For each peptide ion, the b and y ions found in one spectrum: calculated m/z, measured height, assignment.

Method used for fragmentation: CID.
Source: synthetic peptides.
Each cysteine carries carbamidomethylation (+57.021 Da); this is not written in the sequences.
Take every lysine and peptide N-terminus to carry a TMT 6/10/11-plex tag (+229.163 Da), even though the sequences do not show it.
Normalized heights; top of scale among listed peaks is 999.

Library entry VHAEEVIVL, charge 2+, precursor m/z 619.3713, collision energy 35
[231.170,20] y2
[398.214,70] b5++
[447.748,569] b6++
[504.290,999] b7++
[553.824,809] b8++
[795.420,10] b5
[894.488,70] b6
[1007.572,80] b7

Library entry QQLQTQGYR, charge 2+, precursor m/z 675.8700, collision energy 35
[338.182,40] y2
[358.229,769] b1
[376.688,20] y6++
[395.204,190] y3
[433.230,10] y7++
[486.287,819] b2
[523.262,190] y4
[599.371,739] b3
[624.310,390] y5
[727.430,909] b4
[752.369,480] y6
[828.478,420] b5
[865.453,559] y7
[956.536,569] b6
[993.511,999] y8
[1013.558,440] b7
[1176.621,470] b8

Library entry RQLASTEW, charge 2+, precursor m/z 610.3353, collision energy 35
[205.097,51] y1
[349.729,31] b4++
[386.271,41] b1
[393.245,51] b5++
[435.187,51] y3
[443.769,102] b6++
[508.290,999] b7++
[514.330,41] b2
[522.219,10] y4
[593.257,61] y5
[627.414,41] b3
[698.451,61] b4
[706.341,10] y6
[785.483,31] b5
[834.399,20] y7
[886.531,51] b6
[1015.573,163] b7

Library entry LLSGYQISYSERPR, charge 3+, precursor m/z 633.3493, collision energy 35
[214.640,310] y3++
[272.172,210] y2
[279.161,20] y4++
[322.677,50] y5++
[343.254,210] b1
[404.209,120] y6++
[428.273,110] y3
[447.725,240] y7++
[456.338,140] b2
[504.267,160] y8++
[543.370,160] b3
[557.315,100] y4
[568.296,130] y9++
[600.392,999] b4
[644.347,160] y5
[649.828,20] y10++
[678.339,130] y11++
[721.855,240] y12++
[763.455,440] b5
[778.397,589] y13++
[807.411,150] y6
[813.938,769] b12++
[862.464,380] b13++
[891.514,649] b6
[894.443,300] y7
[1004.598,100] b7
[1007.527,90] y8
[1091.630,50] b8
[1254.693,20] b9
[1470.768,170] b11

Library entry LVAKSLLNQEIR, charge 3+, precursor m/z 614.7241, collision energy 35
[288.203,250] y2
[343.254,222] b1
[417.246,111] y3
[435.812,194] b4++
[442.323,194] b2
[479.328,250] b5++
[513.360,139] b3
[535.871,500] b6++
[545.304,55] y4
[592.413,916] b7++
[649.434,333] b8++
[659.347,83] y5
[665.406,139] y9++
[700.925,278] y10++
[713.463,444] b9++
[750.459,638] y11++
[772.431,305] y6
[777.985,999] b10++
[834.527,333] b11++
[870.618,28] b4
[885.515,83] y7
[972.547,111] y8
[1070.734,55] b6

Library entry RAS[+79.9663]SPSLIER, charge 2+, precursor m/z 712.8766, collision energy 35
[304.162,70] y2
[386.271,330] b1
[401.227,70] y7++
[417.246,180] y3
[448.215,30] b6++
[457.308,160] b2
[504.757,50] b7++
[520.245,30] y9++
[530.330,170] y4
[561.299,70] b8++
[617.362,160] y5
[624.307,150] b3
[625.821,140] b9++
[801.446,999] y7
[808.392,40] b5
[968.445,230] y8
[1008.508,50] b7
[1039.482,130] y9
[1121.592,80] b8
[1250.634,360] b9

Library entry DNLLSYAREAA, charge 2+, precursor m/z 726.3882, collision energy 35
[340.672,70] y6++
[345.197,519] b1
[446.236,100] y4
[459.240,440] b2
[517.273,120] y5
[554.293,10] y10++
[572.324,589] b3
[581.825,969] b8++
[646.346,999] b9++
[680.336,180] y6
[681.864,619] b10++
[685.408,849] b4
[767.368,619] y7
[772.440,539] b5
[880.452,589] y8
[935.504,340] b6
[993.536,250] y9
[1006.541,350] b7
[1107.579,929] y10

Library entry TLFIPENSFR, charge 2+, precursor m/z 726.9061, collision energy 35
[322.187,20] y2
[331.218,180] b1
[409.219,10] y3
[444.302,240] b2
[523.262,420] y4
[591.370,549] b3
[652.305,10] y5
[704.454,999] b4
[749.358,669] y6
[801.507,10] b5
[862.442,240] y7
[930.550,310] b6
[1009.510,350] y8
[1044.593,30] b7
[1122.594,240] y9
[1131.625,50] b8
[1278.693,60] b9

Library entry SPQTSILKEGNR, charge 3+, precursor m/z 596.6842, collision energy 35
[175.119,54] y1
[289.162,145] y2
[317.202,345] b1
[346.183,454] y3
[416.746,54] y5++
[473.288,91] y6++
[475.226,109] y4
[529.830,91] y7++
[542.314,127] b3
[573.346,109] y8++
[623.869,109] y9++
[643.361,127] b4
[657.413,654] b8++
[687.899,54] y10++
[721.935,781] b9++
[730.393,164] b5
[736.425,999] y11++
[750.445,145] b10++
[807.467,618] b11++
[832.484,91] y5
[843.477,109] b6
[945.568,73] y6
[956.561,36] b7
[1058.652,18] y7
[1246.732,18] y9

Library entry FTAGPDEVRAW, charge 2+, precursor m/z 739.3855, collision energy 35
[276.134,20] y2
[377.239,220] b1
[432.235,30] y3
[465.227,10] y8++
[478.286,160] b2
[531.304,809] y4
[549.323,240] b3
[601.822,649] b9++
[606.345,190] b4
[637.341,190] b10++
[660.346,789] y5
[703.398,20] b5
[775.373,20] y6
[818.425,999] b6
[872.426,120] y7
[929.448,330] y8
[947.467,739] b7
[1000.485,200] y9
[1046.536,130] b8
[1101.532,400] y10